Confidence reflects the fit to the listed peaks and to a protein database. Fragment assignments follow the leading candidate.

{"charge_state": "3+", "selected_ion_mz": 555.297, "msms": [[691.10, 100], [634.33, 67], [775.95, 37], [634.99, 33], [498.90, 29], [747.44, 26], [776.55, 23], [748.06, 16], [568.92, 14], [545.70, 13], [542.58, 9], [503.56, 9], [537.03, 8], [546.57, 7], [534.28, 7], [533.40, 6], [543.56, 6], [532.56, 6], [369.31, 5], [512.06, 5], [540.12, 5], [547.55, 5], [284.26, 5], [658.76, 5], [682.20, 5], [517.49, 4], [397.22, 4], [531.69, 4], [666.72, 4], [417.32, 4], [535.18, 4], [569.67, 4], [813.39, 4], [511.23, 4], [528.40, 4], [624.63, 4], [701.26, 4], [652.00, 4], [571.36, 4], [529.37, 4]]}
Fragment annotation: 417.32 y3 | 568.92 y9²⁺ | 634.33 y10²⁺ | 691.10 y11²⁺ | 747.44 y12²⁺ | 498.90 y12³⁺ | 775.95 y13²⁺ | 284.26 b3 | 397.22 b4 | 528.40 b5
First choice: LGLLMDM[+15.9949]TLKDIER, 98%
Chemical formula: C71H126N18O23S2
Calculated monoisotopic mass: 1662.8685 Da
Share of listed intensity explained: 57%
Cleavages seen: 6 of 13
Observed mass: 1662.869 Da
Residues whose order the peaks leave open: D6-D11, I12-R14

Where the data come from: The protein sample was treated with trypsin for digestion. MS2 resolution: low (0.5 m/z tolerance).